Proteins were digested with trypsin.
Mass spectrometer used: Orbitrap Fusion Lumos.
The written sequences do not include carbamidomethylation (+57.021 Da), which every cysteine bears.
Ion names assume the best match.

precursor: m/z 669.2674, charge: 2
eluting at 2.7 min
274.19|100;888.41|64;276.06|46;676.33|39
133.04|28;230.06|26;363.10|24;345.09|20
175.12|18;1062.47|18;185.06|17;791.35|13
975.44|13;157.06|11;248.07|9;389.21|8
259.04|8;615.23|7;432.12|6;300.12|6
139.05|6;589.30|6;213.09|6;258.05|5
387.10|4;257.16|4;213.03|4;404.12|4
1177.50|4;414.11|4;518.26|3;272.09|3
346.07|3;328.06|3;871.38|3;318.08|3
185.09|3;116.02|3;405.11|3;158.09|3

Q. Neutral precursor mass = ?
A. Neutral mass: 1336.520 Da; formula: (m/z − 1.00728) × 2.

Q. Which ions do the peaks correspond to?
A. 133.04 a1, 158.09 y1-NH3, 175.12 y1, 185.09 int(SP), 213.09 int(PD), 248.07 a2, 257.16 y2-NH3, 258.05 b2-H2O, 274.19 y2, 276.06 b2, 300.12 int(SPD), 345.09 b3-H2O, 363.10 b3, 389.21 y3, 432.12 b4-H2O, 518.26 y4, 589.30 y5, 615.23 int(PDSAED), 676.33 y6, 791.35 y7, 871.38 y8-NH3, 888.41 y8, 975.44 y9, 1062.47 y10, 1177.50 y11

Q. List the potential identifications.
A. CDSSPDSAEDVR
Chance of being right: 99%

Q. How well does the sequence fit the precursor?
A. The theoretical m/z is 669.2673, which gives an error of +0.1 ppm.

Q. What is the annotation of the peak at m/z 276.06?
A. The peak at m/z 276.06 is b2: the first 2 residues (CD), charge 1+.